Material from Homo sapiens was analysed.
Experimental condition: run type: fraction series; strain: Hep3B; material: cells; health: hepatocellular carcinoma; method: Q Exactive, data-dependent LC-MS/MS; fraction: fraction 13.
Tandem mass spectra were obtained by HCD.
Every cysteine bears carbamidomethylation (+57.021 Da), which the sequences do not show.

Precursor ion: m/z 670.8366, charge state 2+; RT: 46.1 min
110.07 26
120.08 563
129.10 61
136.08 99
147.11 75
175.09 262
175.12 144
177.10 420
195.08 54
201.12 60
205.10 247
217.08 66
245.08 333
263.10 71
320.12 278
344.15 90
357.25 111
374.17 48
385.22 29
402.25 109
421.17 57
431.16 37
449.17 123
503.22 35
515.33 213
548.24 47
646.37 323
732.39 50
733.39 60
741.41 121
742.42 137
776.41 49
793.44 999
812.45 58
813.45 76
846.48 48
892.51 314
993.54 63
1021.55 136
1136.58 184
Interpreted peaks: y1 at 175.12 | y3 at 402.25 | y4 at 515.33 | y5 at 646.37 | y6 at 793.44 | y7 at 892.51 | y8 at 1021.55 | y9 at 1136.58 | b2 at 205.10 | b3 at 320.12 | b4 at 449.17 | b5 at 548.24 | y3-NH3 at 385.22 | y6-NH3 at 776.41 | b4-H2O at 431.16 | a2 at 177.10 | a4 at 421.17 | internal DE-CO at 217.08 | internal DE at 245.08 | internal FD at 263.10 | internal DEV at 344.15 | F immonium at 120.08
Sequences that fit:
* GFDEVFMINLR (near certain)
Theoretical neutral mass: 1339.6595 Da | Explained intensity: 77% | Organism: Homo sapiens | Neutral mass: 1339.659 Da